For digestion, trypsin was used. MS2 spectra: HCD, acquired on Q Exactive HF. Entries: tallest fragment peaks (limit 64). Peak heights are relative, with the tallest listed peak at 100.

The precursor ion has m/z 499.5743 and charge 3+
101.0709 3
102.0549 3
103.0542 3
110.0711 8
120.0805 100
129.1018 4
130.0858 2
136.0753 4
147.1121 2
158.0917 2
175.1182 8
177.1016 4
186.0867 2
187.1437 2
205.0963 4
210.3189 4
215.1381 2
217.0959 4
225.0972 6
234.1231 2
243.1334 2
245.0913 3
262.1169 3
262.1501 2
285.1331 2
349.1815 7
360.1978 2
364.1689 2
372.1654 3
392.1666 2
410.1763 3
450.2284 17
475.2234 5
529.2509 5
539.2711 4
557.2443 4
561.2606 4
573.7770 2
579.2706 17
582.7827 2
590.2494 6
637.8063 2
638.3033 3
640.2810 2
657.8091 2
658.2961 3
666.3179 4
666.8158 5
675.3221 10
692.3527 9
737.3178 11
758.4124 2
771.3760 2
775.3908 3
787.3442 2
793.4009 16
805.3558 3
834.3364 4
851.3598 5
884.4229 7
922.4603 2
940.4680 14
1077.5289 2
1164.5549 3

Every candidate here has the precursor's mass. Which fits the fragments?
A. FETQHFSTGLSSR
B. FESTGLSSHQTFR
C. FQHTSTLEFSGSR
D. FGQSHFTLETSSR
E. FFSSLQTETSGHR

D - FGQSHFTLETSSR. Matched b and y ion counts: 4 for A, 3 for B, 3 for C, 16 for D and 2 for E.

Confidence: 0.99
Annotation:
120.0805	immonium F
450.2284	y4
579.2706	y5
793.4009	y7
940.4680	y8
675.3221	y12²⁺
692.3527	y6
175.1182	y1
110.0711	immonium H
349.1815	y3
225.0972	SH internal
529.2509	a5
666.8158	y12-NH3²⁺
561.2606	y5-H2O
666.3179	y12-H2O²⁺
205.0963	b2
557.2443	b5
177.1016	a2
539.2711	y9²⁺
805.3558	b7
410.1763	GQSH internal
102.0549	immonium E
101.0709	immonium Q
1164.5549	y10
638.3033	y11-NH3²⁺
775.3908	y7-H2O
372.1654	SHF internal
787.3442	b7-H2O
285.1331	HF internal
158.0917	y1-NH3
582.7827	y10²⁺
922.4603	y8-H2O
1077.5289	y9
243.1334	LE internal
573.7770	y10-H2O²⁺
215.1381	TL internal
262.1501	y2
637.8063	y11-H2O²⁺
187.1437	TL-CO internal
186.0867	GQ internal